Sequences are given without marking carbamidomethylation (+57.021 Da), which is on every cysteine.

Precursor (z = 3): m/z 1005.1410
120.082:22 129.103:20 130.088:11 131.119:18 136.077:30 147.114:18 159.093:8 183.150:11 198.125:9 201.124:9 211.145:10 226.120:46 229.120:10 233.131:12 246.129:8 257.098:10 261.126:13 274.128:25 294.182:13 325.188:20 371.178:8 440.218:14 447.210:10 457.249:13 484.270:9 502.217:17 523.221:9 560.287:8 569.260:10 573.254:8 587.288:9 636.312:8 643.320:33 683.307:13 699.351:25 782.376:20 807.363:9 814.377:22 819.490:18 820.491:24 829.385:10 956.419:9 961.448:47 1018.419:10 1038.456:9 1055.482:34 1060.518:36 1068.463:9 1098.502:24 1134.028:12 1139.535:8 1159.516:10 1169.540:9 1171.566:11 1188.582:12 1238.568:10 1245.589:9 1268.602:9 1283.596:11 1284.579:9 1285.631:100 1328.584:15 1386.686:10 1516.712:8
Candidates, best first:
1. LCPLGGDENVTGDLDATPQVFDNQYFK (near certain, 99%)
Modified residues: only the fixed ones | Explained intensity: 67% | Backbone bonds with an ion: 16 of 26
Ions assigned: 1285.631 = y10 | 961.448 = y7 | 226.120 = internal-PQ | 1060.518 = y8 | 1055.482 = b10 | 643.320 = y10²⁺ | 136.077 = imm. Y | 699.351 = y5 | 274.128 = b2 | 814.377 = y6 | 120.082 = imm. F | 129.103 = y1-H2O | 325.188 = internal-PQV | 147.114 = y1 | 1328.584 = b13 | 440.218 = y3-NH3 | 294.182 = y2 | 457.249 = y3 | 1188.582 = y9 | 130.088 = y1-NH3 | 183.150 = internal-PL-CO | 1171.566 = y9-NH3 | 211.145 = internal-PL | 1386.686 = y11 | 569.260 = internal-PLGGDE | 229.120 = internal-DL | 198.125 = internal-PQ-CO | 1268.602 = y10-NH3 | 956.419 = b9 | 587.288 = internal-PQVFD | 484.270 = b4 | 201.124 = internal-VT | 1038.456 = b10-NH3 | 246.129 = a2 | 371.178 = b3

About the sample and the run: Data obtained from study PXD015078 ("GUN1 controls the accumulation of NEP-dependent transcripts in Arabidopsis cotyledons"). The sample derives from Arabidopsis thaliana. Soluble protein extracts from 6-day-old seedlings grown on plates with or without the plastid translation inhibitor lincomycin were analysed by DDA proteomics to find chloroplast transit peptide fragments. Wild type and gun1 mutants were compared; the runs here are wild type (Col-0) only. Proteins were subjected to digestion with trypsin. Acquisition instrument: Q Exactive.